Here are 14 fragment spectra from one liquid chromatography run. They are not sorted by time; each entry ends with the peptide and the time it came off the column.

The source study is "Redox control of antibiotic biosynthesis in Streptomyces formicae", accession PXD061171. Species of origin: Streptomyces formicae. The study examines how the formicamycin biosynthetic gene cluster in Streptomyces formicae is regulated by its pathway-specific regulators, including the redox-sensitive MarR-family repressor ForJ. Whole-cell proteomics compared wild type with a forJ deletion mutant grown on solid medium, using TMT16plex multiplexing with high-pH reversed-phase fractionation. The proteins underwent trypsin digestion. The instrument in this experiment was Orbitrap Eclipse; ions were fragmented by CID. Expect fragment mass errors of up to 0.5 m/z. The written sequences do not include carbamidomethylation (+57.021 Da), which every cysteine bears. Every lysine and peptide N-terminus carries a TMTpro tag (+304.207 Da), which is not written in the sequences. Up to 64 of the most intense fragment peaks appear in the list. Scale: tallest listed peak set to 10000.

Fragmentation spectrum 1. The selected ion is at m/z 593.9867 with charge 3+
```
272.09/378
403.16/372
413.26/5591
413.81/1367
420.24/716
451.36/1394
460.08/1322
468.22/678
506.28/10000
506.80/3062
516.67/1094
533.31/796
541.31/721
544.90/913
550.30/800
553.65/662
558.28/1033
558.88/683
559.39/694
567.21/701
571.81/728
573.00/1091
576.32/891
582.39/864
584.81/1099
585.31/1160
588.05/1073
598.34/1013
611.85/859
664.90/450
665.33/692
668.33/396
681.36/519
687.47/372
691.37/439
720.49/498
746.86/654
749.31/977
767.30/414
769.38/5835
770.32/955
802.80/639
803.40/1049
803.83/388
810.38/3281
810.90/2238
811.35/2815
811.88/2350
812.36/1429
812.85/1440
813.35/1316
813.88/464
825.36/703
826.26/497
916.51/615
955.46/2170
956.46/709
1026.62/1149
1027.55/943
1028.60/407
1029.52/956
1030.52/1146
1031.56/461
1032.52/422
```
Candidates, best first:
1) YWDGEARPVNLR - confident, 99%
Peaks accounted for: 598.34 (y5+), 825.36 (y7+), 413.26 (y7++), 506.28 (y9++), 468.22 (b1+), 769.38 (b3+), 955.46 (b5+), 1026.62 (b6+), 746.86 (b10++), 803.40 (b11++), 588.05 (precursor-H2O+++), 770.32 (b3+ 13C), 956.46 (b5+ 13C), 1027.55 (b6+ 13C)
RT (min): 61.4

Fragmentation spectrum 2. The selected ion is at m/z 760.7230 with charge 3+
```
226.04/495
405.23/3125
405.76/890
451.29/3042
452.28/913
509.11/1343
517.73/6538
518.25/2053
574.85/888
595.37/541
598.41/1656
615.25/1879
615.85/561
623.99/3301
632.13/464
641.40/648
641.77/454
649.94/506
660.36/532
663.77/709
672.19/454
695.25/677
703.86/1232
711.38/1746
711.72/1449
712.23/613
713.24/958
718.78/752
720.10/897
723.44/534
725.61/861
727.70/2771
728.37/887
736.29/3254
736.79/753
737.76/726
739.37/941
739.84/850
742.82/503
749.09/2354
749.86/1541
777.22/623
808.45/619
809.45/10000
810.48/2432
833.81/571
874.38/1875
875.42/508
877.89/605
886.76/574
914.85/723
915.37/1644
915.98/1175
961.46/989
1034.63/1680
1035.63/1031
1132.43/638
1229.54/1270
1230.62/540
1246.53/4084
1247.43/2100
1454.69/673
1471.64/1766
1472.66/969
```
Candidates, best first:
1) FSDGYSGNNPQPNFK - confident, 99%
Peaks accounted for: 451.29 (y1+), 226.04 (y1++), 598.41 (y2+), 809.45 (y4+), 405.23 (y4++), 1034.63 (y6+), 517.73 (y6++), 574.85 (y7++), 660.36 (y9++), 703.86 (y10++), 914.85 (y14++), 711.38 (b4+), 874.38 (b5+), 961.46 (b6+), 1132.43 (b8+), 1246.53 (b9+), 623.99 (b9++), 672.19 (b10++), 1471.64 (b11+), 736.29 (b11++), 1229.54 (b9-NH3+), 1454.69 (b11-NH3+), 615.25 (b9-H2O++ or b9-NH3++), 810.48 (y4+ 13C), 875.42 (b5+ 13C), 1035.63 (y6+ 13C), 1230.62 (b9-NH3+ 13C), 1247.43 (b9+ 13C), 1472.66 (b11+ 13C)
RT (min): 66.0

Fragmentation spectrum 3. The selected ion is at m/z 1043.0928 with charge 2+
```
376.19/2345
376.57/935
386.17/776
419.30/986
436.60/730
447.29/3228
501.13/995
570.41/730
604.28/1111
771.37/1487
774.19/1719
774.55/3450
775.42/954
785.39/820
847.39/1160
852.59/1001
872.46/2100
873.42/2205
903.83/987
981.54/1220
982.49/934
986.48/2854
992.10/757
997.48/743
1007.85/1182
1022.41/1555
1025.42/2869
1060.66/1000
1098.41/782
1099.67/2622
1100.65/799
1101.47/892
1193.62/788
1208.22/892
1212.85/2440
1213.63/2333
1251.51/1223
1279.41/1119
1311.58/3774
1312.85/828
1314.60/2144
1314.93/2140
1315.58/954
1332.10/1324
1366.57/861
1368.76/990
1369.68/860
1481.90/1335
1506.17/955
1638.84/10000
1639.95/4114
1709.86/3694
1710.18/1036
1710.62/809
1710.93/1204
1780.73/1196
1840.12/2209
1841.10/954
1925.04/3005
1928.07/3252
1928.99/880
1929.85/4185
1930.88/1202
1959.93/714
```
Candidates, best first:
1) AAPNLTQVLVGLGWDAR - confident, 99%
Peaks accounted for: 604.28 (y5+), 774.55 (y7+), 873.42 (y8+), 986.48 (y9+), 1213.63 (y11+), 1314.60 (y12+), 1638.84 (y15+), 1709.86 (y16+), 376.19 (b1+), 447.29 (b2+), 872.46 (b6+), 1099.67 (b8+), 1311.58 (b10+), 1368.76 (b11+), 1481.90 (b12+), 1840.12 (b15+), 419.30 (a2+), 771.37 (b5+ or y14++), 775.42 (y7+ 13C), 1100.65 (b8+ 13C), 1369.68 (b11+ 13C), 1639.95 (y15+ 13C), 1841.10 (b15+ 13C)
RT (min): 103.5

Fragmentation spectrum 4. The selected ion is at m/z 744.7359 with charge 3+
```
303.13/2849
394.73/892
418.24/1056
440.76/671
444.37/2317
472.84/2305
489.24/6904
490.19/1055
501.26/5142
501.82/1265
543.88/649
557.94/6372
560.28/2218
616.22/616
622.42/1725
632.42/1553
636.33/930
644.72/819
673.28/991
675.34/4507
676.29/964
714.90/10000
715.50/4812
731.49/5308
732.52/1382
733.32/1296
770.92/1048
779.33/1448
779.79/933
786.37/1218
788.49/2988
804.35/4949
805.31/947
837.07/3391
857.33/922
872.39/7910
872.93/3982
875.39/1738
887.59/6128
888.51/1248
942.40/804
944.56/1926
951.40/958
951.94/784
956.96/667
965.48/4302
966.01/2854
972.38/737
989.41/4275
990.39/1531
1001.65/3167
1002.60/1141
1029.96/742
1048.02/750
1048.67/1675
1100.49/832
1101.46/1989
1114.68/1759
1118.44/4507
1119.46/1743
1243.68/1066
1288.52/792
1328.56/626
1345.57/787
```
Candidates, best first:
1) ITLVGVGGIENAEDAWQR - confident, 99%
Peaks accounted for: 303.13 (y2+), 489.24 (y3+), 560.28 (y4+), 675.34 (y5+), 804.35 (y6+), 875.39 (y7+), 989.41 (y8+), 1118.44 (y9+), 616.22 (y10++), 1288.52 (y11+), 644.72 (y11++), 1345.57 (y12+), 673.28 (y12++), 418.24 (b1+), 632.42 (b3+), 731.49 (b4+), 788.49 (b5+), 887.59 (b6+), 944.56 (b7+), 1001.65 (b8+), 1114.68 (b9+), 557.94 (b9++), 1243.68 (b10+), 622.42 (b10++), 714.90 (b12++), 779.33 (b13++), 837.07 (b14++), 872.39 (b15++), 965.48 (b16++), 1029.96 (b17++), 786.37 (y6-H2O+), 972.38 (y8-NH3+), 1100.49 (y9-H2O+), 1101.46 (y9-NH3+), 1328.56 (y12-NH3+), 501.26 (b8++ or b2-H2O+), 857.33 (y7-H2O+ or y16++), 490.19 (y3+ 13C), 676.29 (y5+ 13C), 732.52 (b4+ 13C), 805.31 (y6+ 13C), 888.51 (b6+ 13C), 990.39 (y8+ 13C), 1002.60 (b8+ 13C), 1119.46 (y9+ 13C)
RT (min): 89.9

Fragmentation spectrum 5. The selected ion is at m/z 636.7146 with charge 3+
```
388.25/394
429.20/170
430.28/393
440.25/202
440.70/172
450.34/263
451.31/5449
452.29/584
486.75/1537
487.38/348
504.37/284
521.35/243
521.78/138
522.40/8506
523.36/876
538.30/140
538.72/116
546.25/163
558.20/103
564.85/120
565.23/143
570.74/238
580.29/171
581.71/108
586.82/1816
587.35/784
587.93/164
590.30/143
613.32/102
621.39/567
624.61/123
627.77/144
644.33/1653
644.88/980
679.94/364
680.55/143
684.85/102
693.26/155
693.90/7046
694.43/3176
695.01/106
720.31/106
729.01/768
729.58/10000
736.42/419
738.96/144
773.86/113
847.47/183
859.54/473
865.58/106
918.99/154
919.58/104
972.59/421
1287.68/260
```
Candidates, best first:
1) AAVLAEIAEDVAK - confident, 99%
Peaks accounted for: 451.31 (y1+), 621.39 (y3+), 736.42 (y4+), 859.54 (b6+), 972.59 (b7+), 486.75 (b7++), 586.82 (b9++), 1287.68 (b10+), 644.33 (b10++), 693.90 (b11++), 729.58 (b12++), 504.37 (y2-H2O+), 522.40 (y2+ or b8++), 452.29 (y1+ 13C)
RT (min): 100.8

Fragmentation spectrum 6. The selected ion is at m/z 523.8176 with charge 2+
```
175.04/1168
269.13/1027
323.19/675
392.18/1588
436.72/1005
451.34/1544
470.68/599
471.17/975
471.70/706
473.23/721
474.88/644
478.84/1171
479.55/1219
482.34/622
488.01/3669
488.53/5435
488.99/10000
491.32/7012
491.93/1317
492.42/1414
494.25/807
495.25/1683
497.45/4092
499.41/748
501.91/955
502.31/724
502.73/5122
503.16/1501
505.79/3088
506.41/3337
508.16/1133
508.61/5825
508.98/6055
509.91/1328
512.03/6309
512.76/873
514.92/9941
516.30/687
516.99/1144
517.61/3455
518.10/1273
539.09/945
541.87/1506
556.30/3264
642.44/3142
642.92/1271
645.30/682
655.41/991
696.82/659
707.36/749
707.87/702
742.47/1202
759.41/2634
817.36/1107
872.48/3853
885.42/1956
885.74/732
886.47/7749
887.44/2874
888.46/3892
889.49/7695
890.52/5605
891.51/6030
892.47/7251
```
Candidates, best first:
1) SVPGNIR - confident, 99%
Peaks accounted for: 175.04 (y1+), 556.30 (y5+), 655.41 (y6+), 392.18 (b1+), 491.32 (b2+), 645.30 (b4+), 759.41 (b5+), 872.48 (b6+), 473.23 (b2-H2O+), 742.47 (b5-NH3+), 514.92 (precursor-H2O++)
RT (min): 45.6

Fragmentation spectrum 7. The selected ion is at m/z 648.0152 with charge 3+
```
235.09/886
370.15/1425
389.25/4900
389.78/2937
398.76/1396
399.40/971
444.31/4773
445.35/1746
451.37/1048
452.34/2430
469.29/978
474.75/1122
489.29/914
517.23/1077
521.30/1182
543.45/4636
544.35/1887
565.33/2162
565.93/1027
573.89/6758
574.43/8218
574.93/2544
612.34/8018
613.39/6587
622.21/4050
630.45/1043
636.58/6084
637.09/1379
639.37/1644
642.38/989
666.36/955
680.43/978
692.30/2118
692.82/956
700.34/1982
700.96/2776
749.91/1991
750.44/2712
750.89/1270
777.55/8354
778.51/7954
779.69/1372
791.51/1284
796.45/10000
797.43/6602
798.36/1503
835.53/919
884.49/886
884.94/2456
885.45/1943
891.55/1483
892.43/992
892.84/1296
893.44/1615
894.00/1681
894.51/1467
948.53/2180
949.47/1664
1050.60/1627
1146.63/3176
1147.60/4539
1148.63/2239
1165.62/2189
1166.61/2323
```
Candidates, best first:
1) FCPSPTGNPHVGLVR - confident, 99%
Peaks accounted for: 444.31 (y4+), 543.45 (y5+), 680.43 (y6+), 777.55 (y7+), 389.25 (y7++), 891.55 (y8+), 948.53 (y9+), 474.75 (y9++), 1146.63 (y11+), 573.89 (y11++), 452.34 (b1+), 612.34 (b2+), 796.45 (b4+), 893.44 (b5+), 1165.62 (b8+), 700.34 (b10++), 749.91 (b11++), 884.49 (b14++), 1147.60 (b8-H2O+), 642.38 (precursor-H2O+++), 445.35 (y4+ 13C), 544.35 (y5+ 13C), 797.43 (b4+ 13C), 892.43 (y8+ 13C), 949.47 (y9+ 13C), 1148.63 (b8-H2O+ 13C)
RT (min): 62.1

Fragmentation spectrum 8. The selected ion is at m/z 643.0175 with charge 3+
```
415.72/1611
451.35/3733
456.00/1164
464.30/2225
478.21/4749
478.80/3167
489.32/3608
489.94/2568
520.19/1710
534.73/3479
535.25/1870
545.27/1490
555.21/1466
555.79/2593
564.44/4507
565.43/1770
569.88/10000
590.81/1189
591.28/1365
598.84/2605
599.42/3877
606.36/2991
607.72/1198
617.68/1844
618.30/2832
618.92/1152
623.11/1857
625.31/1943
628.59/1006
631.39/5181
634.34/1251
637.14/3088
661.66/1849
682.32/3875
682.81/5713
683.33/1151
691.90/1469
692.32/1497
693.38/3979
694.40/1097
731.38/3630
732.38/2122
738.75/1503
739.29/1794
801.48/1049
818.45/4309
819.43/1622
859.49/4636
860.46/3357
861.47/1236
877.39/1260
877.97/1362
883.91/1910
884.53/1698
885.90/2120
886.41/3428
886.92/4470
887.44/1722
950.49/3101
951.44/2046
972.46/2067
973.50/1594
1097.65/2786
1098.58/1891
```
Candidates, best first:
1) SLTPDHLQWLQER - confident, 99%
Peaks accounted for: 545.27 (y4+), 731.38 (y5+), 859.49 (y6+), 972.46 (y7+), 555.21 (y8++), 661.66 (y10++), 606.36 (b3+), 818.45 (b5+), 478.21 (b6++), 534.73 (b7++), 598.84 (b8++), 691.90 (b9++), 637.14 (precursor-H2O+++), 732.38 (y5+ 13C), 819.43 (b5+ 13C), 973.50 (y7+ 13C)
RT (min): 73.9

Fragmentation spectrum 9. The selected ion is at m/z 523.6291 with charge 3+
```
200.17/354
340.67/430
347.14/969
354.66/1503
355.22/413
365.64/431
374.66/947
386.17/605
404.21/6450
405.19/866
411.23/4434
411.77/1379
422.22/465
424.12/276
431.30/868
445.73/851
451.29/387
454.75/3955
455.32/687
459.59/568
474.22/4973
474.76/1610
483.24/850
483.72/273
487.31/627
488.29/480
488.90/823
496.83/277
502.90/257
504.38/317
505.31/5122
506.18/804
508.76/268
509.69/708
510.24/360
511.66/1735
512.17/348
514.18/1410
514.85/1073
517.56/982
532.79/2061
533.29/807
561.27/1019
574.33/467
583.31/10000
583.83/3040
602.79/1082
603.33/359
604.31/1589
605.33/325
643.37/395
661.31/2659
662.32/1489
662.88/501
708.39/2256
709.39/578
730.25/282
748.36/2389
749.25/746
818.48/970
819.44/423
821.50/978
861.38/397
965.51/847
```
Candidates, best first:
1) AQGFLSGVTGTAR - confident, 99%
Peaks accounted for: 347.14 (y3+), 404.21 (y4+), 505.31 (y5+), 604.31 (y6+), 661.31 (y7+), 748.36 (y8+), 374.66 (y8++), 861.38 (y9+), 431.30 (y9++), 504.38 (b2+), 561.27 (b3+), 708.39 (b4+), 354.66 (b4++), 821.50 (b5+), 411.23 (b5++), 454.75 (b6++), 965.51 (b7+), 483.24 (b7++), 532.79 (b8++), 583.31 (b9++), 386.17 (y4-H2O+), 643.37 (y7-H2O+), 422.22 (y9-H2O++), 445.73 (b6-H2O++), 474.22 (b7-H2O++), 574.33 (b9-H2O++), 602.79 (b10-H2O++), 517.56 (precursor-H2O+++), 405.19 (y4+ 13C), 506.18 (y5+ 13C), 605.33 (y6+ 13C), 709.39 (b4+ 13C), 749.25 (y8+ 13C)
RT (min): 70.2

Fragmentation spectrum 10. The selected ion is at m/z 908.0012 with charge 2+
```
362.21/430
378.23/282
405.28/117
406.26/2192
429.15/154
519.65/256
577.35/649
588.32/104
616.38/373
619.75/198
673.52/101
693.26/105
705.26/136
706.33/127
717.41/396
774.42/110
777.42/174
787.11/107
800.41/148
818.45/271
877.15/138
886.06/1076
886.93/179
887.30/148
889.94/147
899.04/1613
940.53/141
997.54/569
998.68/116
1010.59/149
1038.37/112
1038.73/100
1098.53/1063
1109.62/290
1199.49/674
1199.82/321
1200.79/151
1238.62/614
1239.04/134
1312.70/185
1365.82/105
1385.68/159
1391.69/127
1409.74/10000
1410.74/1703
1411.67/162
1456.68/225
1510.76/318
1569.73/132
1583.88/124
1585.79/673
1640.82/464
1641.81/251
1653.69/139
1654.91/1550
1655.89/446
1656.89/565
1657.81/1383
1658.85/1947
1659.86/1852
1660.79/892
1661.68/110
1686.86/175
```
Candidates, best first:
1) TPLTTGYAEFALAR - confident, 99%
Peaks accounted for: 577.35 (y5+), 997.54 (y9+), 1098.53 (y10+), 1199.49 (y11+), 1409.74 (y13+), 406.26 (b1+), 616.38 (b3+), 717.41 (b4+), 818.45 (b5+), 1109.62 (b8+), 1238.62 (b9+), 1385.68 (b10+), 1456.68 (b11+), 1640.82 (b13+), 378.23 (a1+), 899.04 (precursor-H2O++), 998.68 (y9+ 13C), 1410.74 (y13+ 13C), 1641.81 (b13+ 13C)
RT (min): 84.5

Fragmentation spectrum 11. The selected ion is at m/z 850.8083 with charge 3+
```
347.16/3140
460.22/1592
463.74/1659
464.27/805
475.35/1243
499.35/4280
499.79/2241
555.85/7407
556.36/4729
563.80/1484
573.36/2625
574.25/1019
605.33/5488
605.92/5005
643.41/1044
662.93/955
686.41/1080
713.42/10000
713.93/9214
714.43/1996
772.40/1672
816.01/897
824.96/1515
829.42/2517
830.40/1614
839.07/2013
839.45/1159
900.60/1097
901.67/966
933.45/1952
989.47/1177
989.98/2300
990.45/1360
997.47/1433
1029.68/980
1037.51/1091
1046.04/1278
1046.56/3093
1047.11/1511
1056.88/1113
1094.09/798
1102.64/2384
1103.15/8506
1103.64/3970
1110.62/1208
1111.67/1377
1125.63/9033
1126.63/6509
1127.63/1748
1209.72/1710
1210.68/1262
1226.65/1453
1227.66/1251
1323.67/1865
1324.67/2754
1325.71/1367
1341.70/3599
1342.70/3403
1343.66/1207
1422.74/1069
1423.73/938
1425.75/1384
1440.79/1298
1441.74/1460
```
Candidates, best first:
1) VAPAEGPALVDTPGADVILIDGR - confident, 99%
Peaks accounted for: 347.16 (y3+), 460.22 (y4+), 573.36 (y5+), 686.41 (y6+), 900.60 (y8+), 1125.63 (y11+), 563.80 (y11++), 1226.65 (y12+), 1341.70 (y13+), 1440.79 (y14+), 990.45 (y20++), 475.35 (b2+), 643.41 (b4+), 772.40 (b5+), 829.42 (b6+), 997.47 (b8+), 499.35 (b8++), 1110.62 (b9+), 555.85 (b9++), 1209.72 (b10+), 1425.75 (b12+), 713.42 (b12++), 989.47 (b18++), 1046.56 (b19++), 1102.64 (b20++), 1323.67 (y13-H2O+), 1422.74 (y14-H2O+), 1029.68 (y21-H2O++), 1324.67 (b11+ or y13-NH3+), 574.25 (y5+ 13C), 830.40 (b6+ 13C), 1126.63 (y11+ 13C), 1210.68 (b10+ 13C), 1227.66 (y12+ 13C), 1342.70 (y13+ 13C), 1423.73 (y14-H2O+ 13C), 1441.74 (y14+ 13C)
RT (min): 89.5

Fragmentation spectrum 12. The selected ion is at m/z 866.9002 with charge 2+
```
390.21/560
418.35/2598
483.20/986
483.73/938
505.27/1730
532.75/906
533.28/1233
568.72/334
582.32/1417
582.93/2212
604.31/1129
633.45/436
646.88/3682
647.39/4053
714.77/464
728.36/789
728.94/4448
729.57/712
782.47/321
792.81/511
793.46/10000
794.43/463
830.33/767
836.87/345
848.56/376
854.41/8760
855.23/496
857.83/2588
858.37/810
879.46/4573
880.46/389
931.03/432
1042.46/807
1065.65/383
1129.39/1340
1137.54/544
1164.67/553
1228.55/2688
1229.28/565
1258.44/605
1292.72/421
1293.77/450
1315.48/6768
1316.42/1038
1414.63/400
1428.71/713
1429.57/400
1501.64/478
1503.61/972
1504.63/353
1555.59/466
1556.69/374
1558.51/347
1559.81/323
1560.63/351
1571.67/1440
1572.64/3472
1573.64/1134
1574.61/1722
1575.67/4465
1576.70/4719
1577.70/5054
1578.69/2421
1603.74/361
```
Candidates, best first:
1) IGECDYGEWSGR - confident, 99%
Peaks accounted for: 505.27 (y4+), 854.41 (y7+), 1129.39 (y9+), 1258.44 (y10+), 1315.48 (y11+), 418.35 (b1+), 604.31 (b3+), 879.46 (b5+), 1042.46 (b6+), 1228.55 (b8+), 1414.63 (b9+), 1501.64 (b10+), 390.21 (a1+), 857.83 (precursor-H2O++), 855.23 (y7+ 13C), 880.46 (b5+ 13C), 1316.42 (y11+ 13C)
RT (min): 62.1

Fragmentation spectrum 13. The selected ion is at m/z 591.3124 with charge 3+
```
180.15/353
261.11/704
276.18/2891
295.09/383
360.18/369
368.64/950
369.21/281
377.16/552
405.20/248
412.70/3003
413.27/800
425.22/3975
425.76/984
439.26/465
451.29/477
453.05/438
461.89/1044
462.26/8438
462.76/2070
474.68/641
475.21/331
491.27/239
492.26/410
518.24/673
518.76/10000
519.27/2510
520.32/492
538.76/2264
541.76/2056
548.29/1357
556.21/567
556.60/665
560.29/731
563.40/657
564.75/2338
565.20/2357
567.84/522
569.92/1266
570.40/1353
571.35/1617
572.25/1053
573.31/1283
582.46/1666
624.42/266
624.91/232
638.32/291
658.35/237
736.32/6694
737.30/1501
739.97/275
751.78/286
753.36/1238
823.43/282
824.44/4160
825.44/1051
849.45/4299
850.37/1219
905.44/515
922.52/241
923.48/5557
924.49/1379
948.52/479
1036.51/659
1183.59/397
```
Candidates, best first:
1) GYIDAVIM(+15.99)PSETR - confident, 99%
Peaks accounted for: 276.18 (y2+), 405.20 (y3+), 492.26 (y4+), 736.32 (y6+), 368.64 (y6++), 849.45 (y7+), 425.22 (y7++), 948.52 (y8+), 474.68 (y8++), 567.84 (y10++), 624.42 (y11++), 638.32 (b3+), 753.36 (b4+), 824.44 (b5+), 412.70 (b5++), 923.48 (b6+), 462.26 (b6++), 1036.51 (b7+), 518.76 (b7++), 1183.59 (b8+), 571.35 (y5-H2O+), 739.97 (b11-H2O++), 737.30 (y6+ 13C), 825.44 (b5+ 13C), 850.37 (y7+ 13C), 924.49 (b6+ 13C)
RT (min): 71.8

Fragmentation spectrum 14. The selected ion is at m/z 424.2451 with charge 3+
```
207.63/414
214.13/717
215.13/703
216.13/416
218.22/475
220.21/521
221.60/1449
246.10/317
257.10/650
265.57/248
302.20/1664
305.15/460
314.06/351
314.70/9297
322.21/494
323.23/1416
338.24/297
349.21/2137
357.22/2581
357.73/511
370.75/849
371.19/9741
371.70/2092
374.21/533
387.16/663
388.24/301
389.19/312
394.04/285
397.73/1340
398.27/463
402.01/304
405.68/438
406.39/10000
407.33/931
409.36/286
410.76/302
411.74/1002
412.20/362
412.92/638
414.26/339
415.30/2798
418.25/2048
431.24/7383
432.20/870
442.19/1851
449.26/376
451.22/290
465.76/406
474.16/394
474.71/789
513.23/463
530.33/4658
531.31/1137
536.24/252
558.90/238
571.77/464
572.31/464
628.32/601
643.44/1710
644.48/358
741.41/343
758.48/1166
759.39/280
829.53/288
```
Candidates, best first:
1) HADLVGQAR - confident, 99%
Peaks accounted for: 246.10 (y2+), 374.21 (y3+), 431.24 (y4+), 530.33 (y5+), 643.44 (y6+), 322.21 (y6++), 758.48 (y7+), 829.53 (y8+), 415.30 (y8++), 442.19 (b1+), 221.60 (b1++), 628.32 (b3+), 314.70 (b3++), 741.41 (b4+), 371.19 (b4++), 449.26 (b6++), 357.22 (y3-NH3+), 406.39 (y8-H2O++), 411.74 (b5-H2O++), 418.25 (precursor-H2O+++), 432.20 (y4+ 13C), 531.31 (y5+ 13C), 644.48 (y6+ 13C), 759.39 (y7+ 13C)
RT (min): 38.9